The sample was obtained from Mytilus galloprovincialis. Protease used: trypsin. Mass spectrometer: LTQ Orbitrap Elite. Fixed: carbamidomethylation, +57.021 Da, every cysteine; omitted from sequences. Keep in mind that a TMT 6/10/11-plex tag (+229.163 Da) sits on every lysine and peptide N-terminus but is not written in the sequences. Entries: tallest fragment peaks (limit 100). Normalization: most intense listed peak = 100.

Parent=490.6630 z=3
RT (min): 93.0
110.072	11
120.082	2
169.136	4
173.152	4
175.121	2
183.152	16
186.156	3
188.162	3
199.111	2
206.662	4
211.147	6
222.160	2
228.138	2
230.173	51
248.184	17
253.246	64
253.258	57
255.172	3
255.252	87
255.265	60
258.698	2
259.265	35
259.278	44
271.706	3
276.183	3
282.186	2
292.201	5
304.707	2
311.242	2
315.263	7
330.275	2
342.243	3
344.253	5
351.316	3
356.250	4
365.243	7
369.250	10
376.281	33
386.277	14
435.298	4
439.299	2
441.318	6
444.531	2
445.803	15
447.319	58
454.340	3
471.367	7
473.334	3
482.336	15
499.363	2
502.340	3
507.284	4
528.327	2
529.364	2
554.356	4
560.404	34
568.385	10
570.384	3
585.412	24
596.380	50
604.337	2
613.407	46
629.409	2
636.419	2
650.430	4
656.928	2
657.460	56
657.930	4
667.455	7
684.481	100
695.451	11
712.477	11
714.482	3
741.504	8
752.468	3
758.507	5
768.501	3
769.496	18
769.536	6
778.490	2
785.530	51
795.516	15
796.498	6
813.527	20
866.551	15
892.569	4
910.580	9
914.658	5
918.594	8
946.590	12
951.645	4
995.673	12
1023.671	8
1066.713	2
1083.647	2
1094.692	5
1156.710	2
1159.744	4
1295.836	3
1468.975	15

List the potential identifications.
- RLNVTPLAK [90%]

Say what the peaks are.
m/z 684.481: a4
m/z 447.319: y2
m/z 657.460: y4
m/z 230.173: cleaved tag
m/z 785.530: a5
m/z 596.380: b3-17
m/z 613.407: b3
m/z 560.404: y3
m/z 376.281: y1
m/z 585.412: a3
m/z 813.527: b5
m/z 795.516: b5-18
m/z 482.336: b2-17
m/z 386.277: b1
m/z 995.673: a7
m/z 695.451: b4-17
m/z 712.477: b4
m/z 910.580: b6
m/z 1023.671: b7
m/z 471.367: a2
m/z 796.498: b5-17
m/z 758.507: y5
m/z 892.569: b6-18
m/z 499.363: b2
m/z 282.186: int(PLA)

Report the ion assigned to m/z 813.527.
The annotation at m/z 813.527 is b5, which stands for the first 5 residues (RLNVT), charge 1+.

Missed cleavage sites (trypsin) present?
Yes: after R1 (1 in all).

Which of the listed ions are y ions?
y1, y2, y3, y4 and y5.

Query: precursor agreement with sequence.
That is an error of +12.0 ppm, since the calculated m/z is 490.6571.